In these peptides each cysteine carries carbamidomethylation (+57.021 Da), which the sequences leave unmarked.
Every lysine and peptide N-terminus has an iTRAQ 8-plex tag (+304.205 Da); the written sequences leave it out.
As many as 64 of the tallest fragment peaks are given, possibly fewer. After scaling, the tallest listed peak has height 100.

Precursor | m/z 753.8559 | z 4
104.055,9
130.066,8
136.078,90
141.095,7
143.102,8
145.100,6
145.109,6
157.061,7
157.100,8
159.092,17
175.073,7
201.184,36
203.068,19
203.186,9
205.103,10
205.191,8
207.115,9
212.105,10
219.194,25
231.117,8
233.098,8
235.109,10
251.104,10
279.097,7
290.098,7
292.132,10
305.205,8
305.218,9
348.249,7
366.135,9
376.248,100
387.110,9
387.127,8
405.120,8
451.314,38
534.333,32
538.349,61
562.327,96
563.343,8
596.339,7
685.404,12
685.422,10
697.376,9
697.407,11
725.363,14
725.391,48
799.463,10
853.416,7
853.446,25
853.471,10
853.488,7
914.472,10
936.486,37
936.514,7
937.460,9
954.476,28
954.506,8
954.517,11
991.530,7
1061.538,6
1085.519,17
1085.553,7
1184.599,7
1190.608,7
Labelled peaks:
M immonium: 104.055
Y immonium: 136.078
W immonium: 159.092
internal MV: 231.117
internal YA: 235.109
internal DY-CO: 251.104
internal DY: 279.097
internal SDS: 290.098
a1: 348.249
b1: 376.248
y1: 451.314
a2: 534.333
y2: 538.349
b2: 562.327
y3: 685.422
a3: 697.407
b3: 725.391
y4: 799.463
b4: 853.446
y5: 914.472
b5-H2O: 936.486
b5-NH3: 937.460
b5: 954.506
y6: 1061.538
b6: 1085.553
b7: 1184.599
y7: 1190.608
Best match: AWYQTMVSDSDYAEFDNFSK
Estimated confidence: 99%
Modifications: only the fixed ones
Molecular formula: C122[13C]14H194N30[15N]2O43S
Monoisotopic mass: 3011.4109 Da
Precursor mass error: -5.4 ppm
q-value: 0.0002

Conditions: Species: Arachis hypogaea. Conditions of this sample: run type: fraction series; material: shell; extract: high-pH reversed-phase peptide fraction; itraq channels: mixed treatment conditions. The protein sample was treated with trypsin for digestion. Run on TripleTOF 5600.